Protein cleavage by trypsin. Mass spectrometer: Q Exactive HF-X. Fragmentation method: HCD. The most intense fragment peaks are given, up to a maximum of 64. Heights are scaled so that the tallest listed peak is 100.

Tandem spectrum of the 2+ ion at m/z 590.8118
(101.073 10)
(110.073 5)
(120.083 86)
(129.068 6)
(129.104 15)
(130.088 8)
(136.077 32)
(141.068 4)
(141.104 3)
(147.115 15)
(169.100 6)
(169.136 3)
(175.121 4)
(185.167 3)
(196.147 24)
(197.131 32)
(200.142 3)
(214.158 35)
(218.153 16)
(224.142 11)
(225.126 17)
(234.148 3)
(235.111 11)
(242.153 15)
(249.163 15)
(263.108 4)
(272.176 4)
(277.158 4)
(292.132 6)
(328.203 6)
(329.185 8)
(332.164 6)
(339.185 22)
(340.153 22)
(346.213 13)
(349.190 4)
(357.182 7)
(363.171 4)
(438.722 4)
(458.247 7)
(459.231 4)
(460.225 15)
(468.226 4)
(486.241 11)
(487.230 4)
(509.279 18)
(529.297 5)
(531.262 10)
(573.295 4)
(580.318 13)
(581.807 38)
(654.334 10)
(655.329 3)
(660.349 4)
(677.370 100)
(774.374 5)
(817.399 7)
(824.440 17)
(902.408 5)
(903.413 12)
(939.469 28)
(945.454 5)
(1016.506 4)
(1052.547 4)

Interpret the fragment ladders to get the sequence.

Since the precursor at m/z 590.8118 has charge 2+, its neutral mass is 1179.609 Da.

y ladder as read from the C-terminus, with water plus a proton (19.018) as the base:
y1 147.115: +128.097 = K
y2 218.153: +71.038 = A
y3 346.213: +128.060 = Q
y4 509.279: +163.066 = Y
y5 580.318: +71.039 = A
y6 677.370: +97.052 = P
y7 824.440: +147.070 = F
y8 939.469: +115.029 = D
y9 1052.547: +113.078 = L/I
Delta (MH+ - last y): 128.07 = Q

b series, read from the N-terminus, starting from a proton (1.007):
b2 242.153: +241.146 = a gap, perhaps L/I + Q
b3 357.182: +115.029 = D

The peptide QLDFPAYQAK is the match, with a theoretical mass of 1179.592 Da. The ladders do not distinguish L from I.

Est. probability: 0.99
Assigned peaks: 147.115: y1; 218.153: y2; 346.213: y3; 509.279: y4; 580.318: y5; 677.370: y6; 339.185: y6++; 824.440: y7; 939.469: y8; 1052.547: y9; 242.153: b2; 357.182: b3; 129.104: y1-H2O; 130.088: y1-NH3; 200.142: y2-H2O; 328.203: y3-H2O; 660.349: y6-NH3; 224.142: b2-H2O; 225.126: b2-NH3; 340.153: b3-NH3; 486.241: b4-H2O; 487.230: b4-NH3; 654.334: b6-H2O; 817.399: b7-H2O; 945.454: b8-H2O; 1016.506: b9-H2O; 101.073: a1; 214.158: a2; 329.185: a3; 581.807: p-H2O++; 141.104: int PA-CO; 169.100: int PA; 235.111: int AY; 263.108: int DF; 292.132: int YQ; 332.164: int PAY; 363.171: int AYQ; 460.225: int PAYQ; 531.262: int PAYQA; 120.083: imm. F; 136.077: imm. Y